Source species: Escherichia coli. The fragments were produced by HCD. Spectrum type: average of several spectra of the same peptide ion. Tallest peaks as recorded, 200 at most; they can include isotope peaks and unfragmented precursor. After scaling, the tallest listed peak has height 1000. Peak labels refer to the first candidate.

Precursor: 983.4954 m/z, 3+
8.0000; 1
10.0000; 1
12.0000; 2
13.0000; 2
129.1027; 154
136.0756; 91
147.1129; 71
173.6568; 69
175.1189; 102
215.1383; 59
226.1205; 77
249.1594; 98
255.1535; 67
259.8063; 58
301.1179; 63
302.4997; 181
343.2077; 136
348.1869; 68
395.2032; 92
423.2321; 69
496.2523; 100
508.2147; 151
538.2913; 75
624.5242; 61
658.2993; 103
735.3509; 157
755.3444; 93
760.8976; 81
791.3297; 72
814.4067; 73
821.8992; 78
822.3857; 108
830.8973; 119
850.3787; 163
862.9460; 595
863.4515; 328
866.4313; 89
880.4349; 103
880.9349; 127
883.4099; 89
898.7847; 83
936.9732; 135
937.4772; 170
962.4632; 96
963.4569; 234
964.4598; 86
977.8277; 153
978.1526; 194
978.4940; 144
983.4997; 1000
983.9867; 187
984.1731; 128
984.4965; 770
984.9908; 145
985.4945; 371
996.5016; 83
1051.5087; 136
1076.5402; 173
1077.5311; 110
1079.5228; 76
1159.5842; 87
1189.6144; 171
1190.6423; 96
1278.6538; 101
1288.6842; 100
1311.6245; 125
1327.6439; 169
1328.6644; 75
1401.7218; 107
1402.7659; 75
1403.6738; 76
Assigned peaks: y1-H2O = 129.1027; y1 = 147.1129; y3 = 348.1869; b4 = 395.2032; b5 = 496.2523; y4 = 508.2147; y6 = 735.3509; b7 = 755.3444; b15-H2O 2+ = 821.8992; b15-NH3 2+ = 822.3857; b15 2+ = 830.8973; y7 = 850.3787; b16 2+ = 880.4349; b16 2+ M+1 = 880.9349; b8 = 883.4099; b17 2+ = 936.9732; b17 2+ M+1 = 937.4772; y8 = 963.4569; y8 M+1 = 964.4598; p-NH3 3+ = 977.8277; p-NH3 3+ M+1 = 978.1526; p-NH3 3+ M+2 = 978.4940; p 3+ = 983.4997; b9 = 996.5016; y9 = 1076.5402; y9 M+1 = 1077.5311; y10 = 1189.6144; y11 = 1288.6842; b25 2+ = 1401.7218
ID: IGSHTC[+57.0215]VQLLQNGHDVIILDNLC[+57.0215]NSK - very high
Formula: C124H206N38O41S2 | Calculated monoisotopic mass: 2947.4644 Da | Matched intensity: 46% | Protein: UDP-glucose 4-epimerase (galE, P09147) | Order taken from the database: I1-H4, C6-V7, L10-D15, N21-L22, N24-S25